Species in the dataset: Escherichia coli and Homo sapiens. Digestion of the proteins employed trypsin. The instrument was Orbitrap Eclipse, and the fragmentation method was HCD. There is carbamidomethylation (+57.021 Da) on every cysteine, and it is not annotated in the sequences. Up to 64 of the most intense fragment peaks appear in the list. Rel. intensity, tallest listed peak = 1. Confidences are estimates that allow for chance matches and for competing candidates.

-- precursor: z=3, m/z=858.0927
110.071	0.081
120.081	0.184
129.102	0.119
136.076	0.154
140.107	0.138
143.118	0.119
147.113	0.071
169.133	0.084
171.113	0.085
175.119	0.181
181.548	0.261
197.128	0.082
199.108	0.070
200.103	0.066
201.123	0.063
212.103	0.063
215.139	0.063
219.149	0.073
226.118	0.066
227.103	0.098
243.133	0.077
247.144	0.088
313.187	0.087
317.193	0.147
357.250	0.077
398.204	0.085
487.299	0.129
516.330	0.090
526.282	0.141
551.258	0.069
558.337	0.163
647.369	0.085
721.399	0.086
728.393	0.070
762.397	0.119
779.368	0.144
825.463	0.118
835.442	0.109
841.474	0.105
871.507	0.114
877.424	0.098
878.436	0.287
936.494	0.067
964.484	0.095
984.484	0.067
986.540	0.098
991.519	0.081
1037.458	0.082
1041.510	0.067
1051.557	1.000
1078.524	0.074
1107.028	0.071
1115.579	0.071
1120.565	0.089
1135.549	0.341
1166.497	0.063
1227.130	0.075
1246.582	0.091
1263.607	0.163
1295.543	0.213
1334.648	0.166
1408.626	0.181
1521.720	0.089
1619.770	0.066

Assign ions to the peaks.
{"y1": 175.119, "y6": 825.463, "y8": 1051.557, "y8^2+": 526.282, "b4": 516.330, "b5": 647.369, "b6": 762.397, "b7": 877.424, "b8": 1037.458, "b9": 1166.497, "b10": 1295.543, "b11": 1408.626, "b12": 1521.720, "y7-18": 936.494, "b2-17^2+": 120.081, "imm(Y)": 136.076}

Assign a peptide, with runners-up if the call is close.
1) RVFIMDN(deam)CEELIPEYLNFIR, near certain

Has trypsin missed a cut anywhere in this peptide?
1; cleavage was missed after R1.

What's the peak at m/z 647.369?
That's b5 at m/z 647.369, in other words the first 5 residues (RVFIM), charge 1+.

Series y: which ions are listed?
y1, y6 and y8.

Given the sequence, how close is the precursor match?
Error +2.4 ppm vs. calculated m/z 858.0907.